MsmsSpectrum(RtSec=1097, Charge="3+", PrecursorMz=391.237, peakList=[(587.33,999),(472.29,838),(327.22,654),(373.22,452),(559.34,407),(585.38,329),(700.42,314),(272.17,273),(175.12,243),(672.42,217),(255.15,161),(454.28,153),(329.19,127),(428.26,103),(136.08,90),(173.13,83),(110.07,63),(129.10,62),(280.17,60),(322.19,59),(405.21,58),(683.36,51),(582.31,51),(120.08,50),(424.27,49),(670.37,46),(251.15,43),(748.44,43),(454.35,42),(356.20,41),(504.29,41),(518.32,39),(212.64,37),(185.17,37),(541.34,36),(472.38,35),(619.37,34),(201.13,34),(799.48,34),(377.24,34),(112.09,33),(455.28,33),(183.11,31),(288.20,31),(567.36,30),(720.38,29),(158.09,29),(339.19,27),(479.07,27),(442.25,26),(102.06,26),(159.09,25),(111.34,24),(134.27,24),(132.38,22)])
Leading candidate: RLGPYLVTPR (very strong, 99%)
Formula: C54H90N16O13
Theoretical neutral mass: 1170.6873 Da
Explained intensity: 80%
Cleavages seen: 7 of 9
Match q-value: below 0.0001
Source protein: Cobalt-precorrin-3B C(17)-methyltransferase (DEACI_2577, A0A8S0XC25)
Residues: 216-225
Protein's organism: Acididesulfobacillus acetoxydans
Peak assignments:
- 112.09: imm R-NH3
- 136.08: imm Y
- 158.09: y_1-NH3+
- 173.13: VT-CO internal
- 175.12: y_1+
- 183.11: VT-H2O internal
- 201.13: VT internal
- 212.64: b_4++
- 255.15: y_2-NH3+
- 272.17: y_2+
- 327.22: b_3+
- 356.20: y_3-NH3+
- 373.22: y_3+
- 424.27: b_4+
- 454.28: y_4-H2O+
- 472.29: y_4+
- 559.34: a_5+
- 567.36: y_5-H2O+
- 585.38: y_5+
- 587.33: b_5+
- 672.42: a_6+
- 700.42: b_6+
- 748.44: y_6+
- 799.48: b_7+

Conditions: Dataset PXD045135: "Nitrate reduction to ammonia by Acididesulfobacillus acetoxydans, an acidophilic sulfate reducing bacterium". Taxonomy: Acididesulfobacillus acetoxydans. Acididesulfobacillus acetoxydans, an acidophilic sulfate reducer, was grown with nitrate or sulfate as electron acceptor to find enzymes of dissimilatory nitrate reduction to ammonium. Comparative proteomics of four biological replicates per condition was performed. Sample conditions: strain: DSM 29876; material: cells; medium: anoxic basal medium with glycerol and yeast extract; time: mid-exponential phase; treatment: nitrate as electron acceptor (20 mM nitrate). The protein sample was treated with trypsin for digestion. Instrument: Orbitrap Exploris 480 (fragmentation by HCD).